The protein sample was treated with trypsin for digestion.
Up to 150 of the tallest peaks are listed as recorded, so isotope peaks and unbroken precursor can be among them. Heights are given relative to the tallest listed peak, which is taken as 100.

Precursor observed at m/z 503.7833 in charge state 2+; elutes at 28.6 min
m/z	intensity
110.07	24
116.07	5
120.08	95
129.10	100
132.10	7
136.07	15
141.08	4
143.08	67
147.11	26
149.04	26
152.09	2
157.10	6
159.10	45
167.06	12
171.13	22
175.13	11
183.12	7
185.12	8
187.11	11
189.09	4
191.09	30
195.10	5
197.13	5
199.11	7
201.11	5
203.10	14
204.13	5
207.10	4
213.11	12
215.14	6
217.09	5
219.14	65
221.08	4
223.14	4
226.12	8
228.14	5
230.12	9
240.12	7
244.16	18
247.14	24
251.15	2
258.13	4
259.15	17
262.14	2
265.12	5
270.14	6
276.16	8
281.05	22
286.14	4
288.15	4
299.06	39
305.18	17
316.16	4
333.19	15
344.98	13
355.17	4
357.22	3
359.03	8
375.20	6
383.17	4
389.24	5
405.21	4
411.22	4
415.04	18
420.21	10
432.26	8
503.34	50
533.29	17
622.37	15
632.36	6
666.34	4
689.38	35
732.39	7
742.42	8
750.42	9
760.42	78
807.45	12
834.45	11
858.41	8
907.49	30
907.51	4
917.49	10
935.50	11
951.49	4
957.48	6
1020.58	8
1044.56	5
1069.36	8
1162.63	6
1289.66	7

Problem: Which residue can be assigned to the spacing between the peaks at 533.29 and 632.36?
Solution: The gap amounts to 99.07; the matching residue is valine (V) at residue mass 99.07.

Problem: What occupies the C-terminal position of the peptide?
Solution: The residue is lysine (K).

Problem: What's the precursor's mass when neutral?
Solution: 1005.552 Da = 2 × (m/z − 1.00728).

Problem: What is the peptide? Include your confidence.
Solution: VFAGVLDGTK
Certainty: 0.99

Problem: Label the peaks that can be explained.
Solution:
- y3, 305.18
- y4, 420.21
- y5, 533.29
- y6, 632.36
- y7, 689.38
- y8, 760.42
- y9, 907.49
- b4, 375.20
- y3-NH3, 288.15
- y8-H2O, 742.42
- int. AGV, 228.14
- immonium F, 120.08

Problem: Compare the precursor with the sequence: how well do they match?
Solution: The mass error is +2.5 ppm, as the calculated m/z is 503.7820.

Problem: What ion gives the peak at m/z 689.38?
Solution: m/z 689.38 is y7: the last 7 residues (GVLDGTK), charge 1+.

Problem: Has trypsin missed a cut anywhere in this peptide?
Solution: No site was missed.